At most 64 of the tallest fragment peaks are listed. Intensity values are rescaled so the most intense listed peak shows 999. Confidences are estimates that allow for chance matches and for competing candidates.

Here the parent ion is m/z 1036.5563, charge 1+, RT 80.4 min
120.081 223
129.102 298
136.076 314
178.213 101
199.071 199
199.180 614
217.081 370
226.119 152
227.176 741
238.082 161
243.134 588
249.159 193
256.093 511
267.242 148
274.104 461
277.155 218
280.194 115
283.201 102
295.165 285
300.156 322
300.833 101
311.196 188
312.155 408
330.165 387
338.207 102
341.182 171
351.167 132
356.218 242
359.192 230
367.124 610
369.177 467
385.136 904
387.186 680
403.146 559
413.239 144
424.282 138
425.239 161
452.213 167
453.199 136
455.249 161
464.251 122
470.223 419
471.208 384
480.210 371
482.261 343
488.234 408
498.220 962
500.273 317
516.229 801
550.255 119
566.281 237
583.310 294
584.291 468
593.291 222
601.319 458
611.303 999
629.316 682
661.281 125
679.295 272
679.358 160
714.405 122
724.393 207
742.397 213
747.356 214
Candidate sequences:
* LLEGSEIYL (prob. 99%)
PTMs: none; Formula: C48H77N9O16; Theoretical neutral mass: 1035.5488 Da; Matched intensity: 44%; Cleavages seen: 6 of 8; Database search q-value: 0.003; Order not fixed by the main ion series: Y8-L9
Assigned peaks: 136.076 [immonium Y], 199.180 [a2], 227.176 [b2], 256.093 [EGS-H2O internal], 274.104 [EGS internal], 277.155 [y2-H2O], 295.165 [y2], 300.156 [LEG internal], 312.155 [SEI-H2O internal], 330.165 [SEI internal], 356.218 [b3], 387.186 [LEGS internal], 403.146 [EGSE internal], 413.239 [b4], 482.261 [b5-H2O], 500.273 [b5], 601.319 [a6], 611.303 [b6-H2O], 629.316 [b6], 714.405 [a7], 724.393 [b7-H2O], 742.397 [b7]

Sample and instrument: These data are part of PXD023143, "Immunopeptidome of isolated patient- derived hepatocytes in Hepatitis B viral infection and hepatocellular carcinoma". Biological source: Homo sapiens. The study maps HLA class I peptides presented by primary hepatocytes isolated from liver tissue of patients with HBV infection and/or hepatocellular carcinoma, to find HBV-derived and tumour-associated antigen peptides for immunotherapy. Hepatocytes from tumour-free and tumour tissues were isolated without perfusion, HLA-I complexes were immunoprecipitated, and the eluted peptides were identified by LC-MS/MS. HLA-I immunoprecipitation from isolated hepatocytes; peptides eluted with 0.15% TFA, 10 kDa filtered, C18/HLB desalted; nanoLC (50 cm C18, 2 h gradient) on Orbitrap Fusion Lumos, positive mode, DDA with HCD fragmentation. The sample: extract: HLA-I bound peptides (immunoprecipitation). No protease step here; the peptides were measured undigested. Peptides were fragmented with HCD and the spectra were recorded on Orbitrap Fusion Lumos.